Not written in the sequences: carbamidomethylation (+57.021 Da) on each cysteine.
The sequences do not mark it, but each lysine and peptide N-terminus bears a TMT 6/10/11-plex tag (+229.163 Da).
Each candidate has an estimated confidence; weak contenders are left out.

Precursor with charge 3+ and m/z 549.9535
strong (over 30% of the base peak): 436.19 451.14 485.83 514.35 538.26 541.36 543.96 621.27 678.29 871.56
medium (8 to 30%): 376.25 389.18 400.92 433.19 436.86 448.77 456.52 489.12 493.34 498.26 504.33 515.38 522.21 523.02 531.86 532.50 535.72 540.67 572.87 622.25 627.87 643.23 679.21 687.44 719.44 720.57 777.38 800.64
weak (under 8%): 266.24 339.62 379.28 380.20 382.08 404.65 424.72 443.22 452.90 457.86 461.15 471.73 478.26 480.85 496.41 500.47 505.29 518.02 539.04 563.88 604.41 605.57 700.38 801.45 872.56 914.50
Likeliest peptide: WGTLLAVGCNDGR, 99%
PTMs: only the fixed ones
Chemical formula: C68[13C]4H115N20[15N]O21S
Calculated mass: 1646.8402 Da
Mass error: -0.9 ppm
Explained intensity: 52%
Cleavages seen: 7 of 12
Species: Homo sapiens
Neutral mass: 1646.839 Da
Residues the ladder does not order: W1-T3, N10-R13
Labelled peaks: {"461.15": "y4", "621.27": "y5", "678.29": "y6", "339.62": "y6++", "777.38": "y7", "389.18": "y7++", "424.72": "y8++", "538.26": "y10++", "687.44": "b4", "800.64": "b5", "871.56": "b6", "436.19": "b6++", "485.83": "b7++", "514.35": "b8++", "443.22": "y4-H2O", "380.20": "y7-H2O++", "543.96": "prec-H2O+++", "622.25": "y5 isotope", "679.21": "y6 isotope", "801.45": "b5 isotope", "872.56": "b6 isotope"}

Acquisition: Species sampled: Homo sapiens. Enzyme used for proteolysis: trypsin. These are CID spectra acquired on Orbitrap Fusion Lumos. Fragment m/z values are accurate only to about 0.5.